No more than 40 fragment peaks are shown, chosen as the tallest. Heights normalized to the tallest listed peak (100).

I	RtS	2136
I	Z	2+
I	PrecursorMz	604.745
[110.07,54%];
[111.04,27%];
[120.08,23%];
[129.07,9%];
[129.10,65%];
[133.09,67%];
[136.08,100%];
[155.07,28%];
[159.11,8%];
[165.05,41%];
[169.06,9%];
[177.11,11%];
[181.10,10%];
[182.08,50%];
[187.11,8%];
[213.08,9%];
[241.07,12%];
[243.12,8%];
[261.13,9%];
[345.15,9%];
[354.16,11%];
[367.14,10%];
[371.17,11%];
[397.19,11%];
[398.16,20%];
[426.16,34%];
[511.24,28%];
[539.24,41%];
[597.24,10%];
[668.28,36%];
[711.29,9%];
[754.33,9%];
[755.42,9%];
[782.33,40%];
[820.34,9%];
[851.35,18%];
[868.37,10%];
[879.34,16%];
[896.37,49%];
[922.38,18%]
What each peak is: 110.07 immonium H, 136.08 immonium Y, 169.06 b2-NH3, 182.08 y1, 213.08 CH-CO internal, 241.07 CH internal, 354.16 CHL internal, 398.16 a4, 426.16 b4, 511.24 a5, 539.24 b5, 668.28 b6, 754.33 a7, 782.33 b7, 868.37 a8, 879.34 b8-NH3, 896.37 b8
ID: GQCHLENNMY 99%
Modifications: none; Chemical formula: C49H73N15O17S2; Calculated mass: 1207.4750 Da; Share of listed intensity explained: 55%; From protein: Integrin beta-1 (ITGB1, P05556); Protein positions: 299-308; Protein's organism: Homo sapiens; Neutral mass: 1207.475 Da

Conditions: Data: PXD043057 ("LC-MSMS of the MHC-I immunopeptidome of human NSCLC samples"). Biological source: Homo sapiens. Enzyme: none (no digestion step). The spectra were recorded on orbitrap.